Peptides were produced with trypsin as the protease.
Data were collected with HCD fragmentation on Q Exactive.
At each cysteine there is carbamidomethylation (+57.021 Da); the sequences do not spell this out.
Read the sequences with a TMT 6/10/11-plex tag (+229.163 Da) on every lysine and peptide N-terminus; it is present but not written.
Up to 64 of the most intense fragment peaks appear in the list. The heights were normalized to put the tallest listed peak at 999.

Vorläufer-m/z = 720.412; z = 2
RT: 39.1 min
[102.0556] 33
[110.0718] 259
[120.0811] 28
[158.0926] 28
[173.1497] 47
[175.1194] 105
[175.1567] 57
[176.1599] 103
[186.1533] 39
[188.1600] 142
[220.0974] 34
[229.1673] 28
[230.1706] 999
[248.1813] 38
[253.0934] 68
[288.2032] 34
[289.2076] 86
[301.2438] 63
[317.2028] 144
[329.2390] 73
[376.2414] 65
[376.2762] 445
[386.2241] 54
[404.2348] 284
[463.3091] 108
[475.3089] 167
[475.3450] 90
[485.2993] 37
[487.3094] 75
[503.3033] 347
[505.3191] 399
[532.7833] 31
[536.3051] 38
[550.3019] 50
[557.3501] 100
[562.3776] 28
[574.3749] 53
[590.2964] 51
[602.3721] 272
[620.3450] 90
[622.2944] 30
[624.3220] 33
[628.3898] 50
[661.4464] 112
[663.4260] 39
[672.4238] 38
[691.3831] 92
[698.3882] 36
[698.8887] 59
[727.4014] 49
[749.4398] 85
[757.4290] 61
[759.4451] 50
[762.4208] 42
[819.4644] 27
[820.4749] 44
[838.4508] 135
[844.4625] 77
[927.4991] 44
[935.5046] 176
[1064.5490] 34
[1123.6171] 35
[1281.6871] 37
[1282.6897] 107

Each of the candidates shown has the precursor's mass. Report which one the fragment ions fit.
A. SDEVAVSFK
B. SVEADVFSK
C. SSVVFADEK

Chosen: C (SSVVFADEK). b and y ions with a match: 4 for A, 5 for B and 14 for C.

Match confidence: near certain, 99%
Annotated peaks: 230.1706 [whole tag], 376.2762 [y1], 505.3191 [y2], 503.3033 [b3], 404.2348 [b2], 602.3721 [b4], 935.5046 [b7], 475.3089 [a3], 317.2028 [b1], 838.4508 [y5], 691.3831 [y4], 620.3450 [y3], 289.2076 [a1], 749.4398 [b5], 487.3094 [y2-H2O], 376.2414 [a2], 386.2241 [b2-H2O], 574.3749 [a4], 820.4749 [b6], 1123.6171 [y8], 1064.5490 [b8], 102.0556 [imm. E], 120.0811 [imm. F]